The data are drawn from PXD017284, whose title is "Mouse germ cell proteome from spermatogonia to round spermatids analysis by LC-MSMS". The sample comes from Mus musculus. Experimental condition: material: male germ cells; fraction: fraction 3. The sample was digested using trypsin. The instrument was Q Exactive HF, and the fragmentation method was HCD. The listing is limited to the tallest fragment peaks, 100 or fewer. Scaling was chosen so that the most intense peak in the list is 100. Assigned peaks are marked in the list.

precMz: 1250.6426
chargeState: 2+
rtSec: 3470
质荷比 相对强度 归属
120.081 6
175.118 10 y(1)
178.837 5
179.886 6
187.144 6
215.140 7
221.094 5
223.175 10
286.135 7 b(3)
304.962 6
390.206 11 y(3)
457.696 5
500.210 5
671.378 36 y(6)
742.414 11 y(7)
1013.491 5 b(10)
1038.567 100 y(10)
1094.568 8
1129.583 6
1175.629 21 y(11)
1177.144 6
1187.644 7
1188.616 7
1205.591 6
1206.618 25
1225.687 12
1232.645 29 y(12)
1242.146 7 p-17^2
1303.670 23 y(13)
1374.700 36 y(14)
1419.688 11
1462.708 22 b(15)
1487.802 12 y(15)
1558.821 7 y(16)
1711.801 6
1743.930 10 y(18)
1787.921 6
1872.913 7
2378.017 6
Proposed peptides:
#1 VGELTQEANALAAGHPAQAPAINTR, probability 0.99
Mods: none; Molecular formula: C106H174N34O36; Calculated monoisotopic mass: 2499.2830 Da; Share of listed intensity explained: 67%; Bond coverage: 13 of 24; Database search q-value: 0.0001; Source protein: Spectrin beta chain (Sptbn2, Q68FG2); Protein's organism: Mus musculus; Precursor neutral mass: 2499.271 Da; Stretches of unproven order: V1-E3, L4-E7, A8-N9, P16-Q18, P20-I22, N23-T24